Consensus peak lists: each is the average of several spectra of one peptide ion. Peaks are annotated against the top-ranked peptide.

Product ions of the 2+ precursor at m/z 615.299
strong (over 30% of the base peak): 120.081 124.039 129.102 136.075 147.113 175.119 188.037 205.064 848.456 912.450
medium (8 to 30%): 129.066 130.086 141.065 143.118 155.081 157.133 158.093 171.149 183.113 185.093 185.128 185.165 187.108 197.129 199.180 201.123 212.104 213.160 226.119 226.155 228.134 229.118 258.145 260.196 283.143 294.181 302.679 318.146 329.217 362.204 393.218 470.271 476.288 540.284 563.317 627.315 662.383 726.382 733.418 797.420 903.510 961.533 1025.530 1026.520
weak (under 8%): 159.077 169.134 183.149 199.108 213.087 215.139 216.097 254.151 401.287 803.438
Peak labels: 120.081 is imm F, 129.102 is y1-H2O, 130.086 is y1-NH3, 141.065 is b2-CH4SO, 147.113 is y1, 205.064 is b2, 254.151 is b3-CH4SO, 258.145 is int. AVS, 318.146 is b3, 329.217 is y3-CH4SO, 393.218 is y3, 476.288 is y4-CH4SO, 540.284 is y4, 563.317 is y5-CH4SO, 627.315 is y5, 662.383 is y6-CH4SO, 726.382 is y6, 733.418 is y7-CH4SO, 797.420 is y7, 848.456 is y8-CH4SO, 912.450 is y8, 961.533 is y9-CH4SO, 1025.530 is y9, 1026.520 is y9 iso1
Possible sequences:
* GM[Oxidation]IN[Deamidated]AVSFM[Oxidation]VK [99%]
Mods: oxidation on M2, deamidation on N4 and oxidation on M9; Molecular formula: C53H88N12O17S2; Monoisotopic mass: 1228.5832 Da; Matched intensity: 48%; Taxon: Escherichia coli; Order taken from the database: G1-M2, M9-V10

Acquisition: This one is from Escherichia coli. The spectra were recorded with HCD fragmentation.